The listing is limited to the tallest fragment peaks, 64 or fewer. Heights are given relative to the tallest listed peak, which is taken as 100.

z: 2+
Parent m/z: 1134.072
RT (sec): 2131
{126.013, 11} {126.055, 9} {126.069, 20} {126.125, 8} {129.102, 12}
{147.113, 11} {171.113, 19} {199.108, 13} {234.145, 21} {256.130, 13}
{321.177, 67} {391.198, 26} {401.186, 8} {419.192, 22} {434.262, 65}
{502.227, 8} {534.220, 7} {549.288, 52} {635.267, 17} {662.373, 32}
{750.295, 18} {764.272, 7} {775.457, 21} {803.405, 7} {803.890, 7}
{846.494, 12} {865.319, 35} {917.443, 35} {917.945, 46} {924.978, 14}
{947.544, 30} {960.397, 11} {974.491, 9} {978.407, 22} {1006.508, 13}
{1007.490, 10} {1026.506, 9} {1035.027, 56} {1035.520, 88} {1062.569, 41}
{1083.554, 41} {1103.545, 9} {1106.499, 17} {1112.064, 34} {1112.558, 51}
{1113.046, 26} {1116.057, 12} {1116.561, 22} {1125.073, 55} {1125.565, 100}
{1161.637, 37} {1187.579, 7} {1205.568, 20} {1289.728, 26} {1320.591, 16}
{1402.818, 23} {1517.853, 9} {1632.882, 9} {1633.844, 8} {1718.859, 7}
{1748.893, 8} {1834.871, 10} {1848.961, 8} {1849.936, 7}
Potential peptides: {"TPGYTDDDLKVDTALLDISSK": "99%"}
Chemical formula: C98H159N23O38; Monoisotopic mass: 2266.1216 Da; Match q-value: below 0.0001; Protein match: UspA domain-containing protein (Celly_1213, F0RG75); Location: 184-204; Precursor neutral mass: 2266.129 Da
Identified fragments: 129.10 y1-H2O | 147.11 y1 | 171.11 a2 | 199.11 b2 | 234.15 y2 | 256.13 b3 | 321.18 y3 | 391.20 a4 | 401.19 b4-H2O | 419.19 b4 | 434.26 y4 | 502.23 b5-H2O | 534.22 int. PGYTD | 549.29 y5 | 635.27 b6 | 662.37 y6 | 750.30 b7 | 775.46 y7 | 846.49 y8 | 865.32 b8 | 917.44 b17++ | 917.95 b17++ 13C | 924.98 y17++ | 947.54 y9 | 960.40 b9-H2O | 978.41 b9 | 1006.51 y18++ | 1026.51 y19-NH3++ | 1035.03 y19++ | 1035.52 y19++ 13C | 1062.57 y10 | 1083.55 y20++ | 1106.50 b10 | 1125.07 precursor-H2O++ | 1125.57 precursor-NH3++ | 1161.64 y11 | 1205.57 b11 | 1289.73 y12 | 1320.59 b12 | 1402.82 y13 | 1517.85 y14 | 1632.88 y15 | 1718.86 b16 | 1848.96 y17

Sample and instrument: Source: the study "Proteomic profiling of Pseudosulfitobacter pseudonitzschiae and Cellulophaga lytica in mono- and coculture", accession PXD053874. Organisms in this study: Cellulophaga lytica and Pseudosulfitobacter pseudonitzschiae. Sample details: material: cells from agar colonies; medium: RMAR agar (1.2% agar). Proteolysis was carried out with trypsin. Recorded with HCD fragmentation (instrument: Orbitrap Exploris 480).